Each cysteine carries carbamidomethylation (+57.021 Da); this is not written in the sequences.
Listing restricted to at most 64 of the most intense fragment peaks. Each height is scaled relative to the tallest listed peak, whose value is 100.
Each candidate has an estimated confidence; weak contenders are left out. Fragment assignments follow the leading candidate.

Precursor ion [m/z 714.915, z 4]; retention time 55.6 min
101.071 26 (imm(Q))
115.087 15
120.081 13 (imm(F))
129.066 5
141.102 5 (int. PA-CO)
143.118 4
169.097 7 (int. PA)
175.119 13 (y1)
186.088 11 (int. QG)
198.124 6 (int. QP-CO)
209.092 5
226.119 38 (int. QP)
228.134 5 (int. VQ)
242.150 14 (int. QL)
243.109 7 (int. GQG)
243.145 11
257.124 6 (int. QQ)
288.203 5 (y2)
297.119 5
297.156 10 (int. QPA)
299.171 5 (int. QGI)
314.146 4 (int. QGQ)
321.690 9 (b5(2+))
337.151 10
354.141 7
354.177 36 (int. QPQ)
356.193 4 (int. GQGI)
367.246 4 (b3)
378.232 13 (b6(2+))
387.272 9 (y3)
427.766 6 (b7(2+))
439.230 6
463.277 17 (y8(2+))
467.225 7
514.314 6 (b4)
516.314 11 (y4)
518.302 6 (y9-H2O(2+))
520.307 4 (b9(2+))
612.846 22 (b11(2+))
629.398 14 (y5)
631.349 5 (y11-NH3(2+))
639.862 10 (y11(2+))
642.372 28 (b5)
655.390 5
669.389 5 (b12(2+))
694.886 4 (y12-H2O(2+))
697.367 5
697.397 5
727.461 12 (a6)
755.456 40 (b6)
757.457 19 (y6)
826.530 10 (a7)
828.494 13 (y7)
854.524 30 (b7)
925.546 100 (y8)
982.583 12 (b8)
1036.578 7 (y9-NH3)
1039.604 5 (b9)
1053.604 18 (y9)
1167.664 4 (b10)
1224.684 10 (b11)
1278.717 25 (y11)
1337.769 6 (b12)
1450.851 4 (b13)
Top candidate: RPLFQLVQGQGIIQPQQPAQLEVIR
Chance of being right: 0.99
Mods: none | Calculated mass: 2855.6134 Da | Explained intensity: 89% | Bond coverage: 21 of 24 | Order not fixed by the main ion series: R1-L3, P15-Q16

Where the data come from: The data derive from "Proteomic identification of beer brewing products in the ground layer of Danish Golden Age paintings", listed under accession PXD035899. Experimental condition: material: painting ground layer (canvas). The digestion used trypsin. The spectra come from Q Exactive HF, and fragmentation was by HCD.